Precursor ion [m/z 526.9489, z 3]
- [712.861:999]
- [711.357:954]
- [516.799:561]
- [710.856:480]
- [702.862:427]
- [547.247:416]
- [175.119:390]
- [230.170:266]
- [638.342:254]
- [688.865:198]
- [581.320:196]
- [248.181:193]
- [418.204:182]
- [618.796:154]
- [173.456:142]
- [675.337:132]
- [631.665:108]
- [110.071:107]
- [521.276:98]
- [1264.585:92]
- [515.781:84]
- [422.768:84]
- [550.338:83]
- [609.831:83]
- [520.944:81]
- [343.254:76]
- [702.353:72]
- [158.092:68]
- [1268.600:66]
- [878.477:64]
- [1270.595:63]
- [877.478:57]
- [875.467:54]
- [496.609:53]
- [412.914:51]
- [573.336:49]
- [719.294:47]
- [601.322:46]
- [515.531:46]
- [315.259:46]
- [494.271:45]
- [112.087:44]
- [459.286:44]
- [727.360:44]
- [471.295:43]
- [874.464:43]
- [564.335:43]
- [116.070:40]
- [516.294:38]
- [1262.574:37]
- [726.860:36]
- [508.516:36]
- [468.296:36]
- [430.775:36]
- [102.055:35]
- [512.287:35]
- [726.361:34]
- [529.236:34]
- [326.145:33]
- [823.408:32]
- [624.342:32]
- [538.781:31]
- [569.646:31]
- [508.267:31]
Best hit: [TMT6plex]-IC[Carbamidomethyl]K[TMT6plex]GDEGGER (99%)
Elemental formula: C59[13C]8H113N17[15N]2O22S | Share of listed intensity explained: 42% | Bonds covered: 9 of 9 | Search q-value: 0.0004 | Protein: Semaphorin-4B (SEMA4B, Q9NPR2) | Measured neutral mass: 1577.825 Da | Order taken from the database: none
Fragment ions:
b5(2+)	516.799
b9(2+)	702.862
y5	547.247
y1	175.119
whole tag	230.170
b8(2+)	638.342
b6(2+)	581.320
y4	418.204
y9(2+)	618.796
precursor-17(3+)	521.276
b7(2+)	609.831
precursor-18(3+)	520.944
b1	343.254
y1-17	158.092
y7	719.294
b7-17(2+)	601.322
a1	315.259
R-17 immonium	112.087
b4(2+)	459.286
b3(2+)	430.775
E immonium	102.055
y5-18	529.236
y8(2+)	538.781

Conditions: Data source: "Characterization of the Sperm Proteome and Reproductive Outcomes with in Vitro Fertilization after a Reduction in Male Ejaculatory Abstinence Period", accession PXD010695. This sample is of Homo sapiens origin. Recorded for this sample: material: sperm from semen; clinical group: normal. Peptides were generated by digestion with trypsin. Which instrument and fragmentation? Orbitrap Fusion and HCD.